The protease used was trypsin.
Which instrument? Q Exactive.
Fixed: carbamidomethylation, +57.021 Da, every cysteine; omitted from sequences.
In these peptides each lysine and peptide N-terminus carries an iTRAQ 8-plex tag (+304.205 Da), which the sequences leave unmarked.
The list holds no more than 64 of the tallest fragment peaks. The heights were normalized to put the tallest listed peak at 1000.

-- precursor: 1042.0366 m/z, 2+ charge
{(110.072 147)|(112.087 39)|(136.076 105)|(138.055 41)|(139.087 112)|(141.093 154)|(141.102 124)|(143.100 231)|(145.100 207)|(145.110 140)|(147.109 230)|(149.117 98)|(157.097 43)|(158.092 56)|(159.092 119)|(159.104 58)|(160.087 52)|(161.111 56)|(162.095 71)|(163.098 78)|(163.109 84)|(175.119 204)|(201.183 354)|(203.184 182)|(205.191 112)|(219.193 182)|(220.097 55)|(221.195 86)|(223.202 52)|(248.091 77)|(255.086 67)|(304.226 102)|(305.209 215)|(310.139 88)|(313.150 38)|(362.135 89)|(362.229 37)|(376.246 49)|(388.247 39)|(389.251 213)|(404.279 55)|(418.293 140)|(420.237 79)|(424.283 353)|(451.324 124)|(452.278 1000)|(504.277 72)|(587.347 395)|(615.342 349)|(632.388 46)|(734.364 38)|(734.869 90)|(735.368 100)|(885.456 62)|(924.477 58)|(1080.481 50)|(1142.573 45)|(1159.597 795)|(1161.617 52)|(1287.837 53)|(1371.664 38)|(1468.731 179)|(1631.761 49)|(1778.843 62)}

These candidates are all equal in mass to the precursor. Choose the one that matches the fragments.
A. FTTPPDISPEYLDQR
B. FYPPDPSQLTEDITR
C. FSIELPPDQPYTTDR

It's B: FYPPDPSQLTEDITR. Counting the matched b and y ions gives 3 for A, 12 for B and 3 for C.

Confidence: 99%
Labelled peaks: {"112.087": "imm. R-NH3", "136.076": "imm. Y", "158.092": "y1-NH3", "175.119": "y1", "310.139": "PPD internal", "313.150": "PSQ internal", "389.251": "y3", "424.283": "a1", "452.278": "b1", "504.277": "y4", "587.347": "a2", "615.342": "b2", "734.364": "y6", "734.869": "y13²⁺", "735.368": "y13²⁺+i", "924.477": "b5", "1142.573": "y10-NH3", "1159.597": "y10", "1371.664": "y12", "1468.731": "y13", "1631.761": "y14"}